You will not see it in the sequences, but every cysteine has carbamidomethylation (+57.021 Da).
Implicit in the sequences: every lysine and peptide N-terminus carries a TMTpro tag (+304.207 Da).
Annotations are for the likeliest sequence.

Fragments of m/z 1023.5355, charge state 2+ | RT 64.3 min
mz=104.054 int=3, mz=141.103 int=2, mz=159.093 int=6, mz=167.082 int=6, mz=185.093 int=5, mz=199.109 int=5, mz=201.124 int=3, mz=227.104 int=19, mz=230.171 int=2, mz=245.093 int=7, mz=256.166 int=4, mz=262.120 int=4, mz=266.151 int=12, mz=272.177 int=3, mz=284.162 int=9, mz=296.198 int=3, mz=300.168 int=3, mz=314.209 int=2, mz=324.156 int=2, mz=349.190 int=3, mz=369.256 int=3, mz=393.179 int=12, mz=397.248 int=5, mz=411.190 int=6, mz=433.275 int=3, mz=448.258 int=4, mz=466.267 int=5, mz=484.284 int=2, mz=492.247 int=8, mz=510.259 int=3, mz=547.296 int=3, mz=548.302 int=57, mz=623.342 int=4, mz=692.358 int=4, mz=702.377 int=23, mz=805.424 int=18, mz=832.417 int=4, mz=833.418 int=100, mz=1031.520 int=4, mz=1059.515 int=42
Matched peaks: 262.120 y2 +WG, 433.275 b2 +GA, 548.302 b3 +D, 702.377 b5 +PG, 833.418 b6 +M, 1059.515 b8 +PE, 805.424 a6, 1031.520 a8, 199.109 internal PE-CO, 201.124 internal LS, 227.104 internal PE, 296.198 internal LSL-H2O, 314.209 internal LSL, 104.054 imm M, 159.093 imm W
Assignment: GADPGMPEP[Oxidation]SVLSLLWG 0.80; else GADPGM[Oxidation]PEPSVLSLLWG 0.05
Positional isomers that this scan does not fully resolve.
Source protein: Mitochondrial import receptor subunit TOM7 homolog (Tomm7, Q9D173)
Measured neutral mass: 2045.056 Da

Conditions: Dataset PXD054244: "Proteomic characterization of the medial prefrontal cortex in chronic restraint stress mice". The origin of the sample is Mus musculus. Sample details: material: medial prefrontal cortex. Proteins were cut into peptides with trypsin. Spectrometer: Orbitrap Fusion Lumos.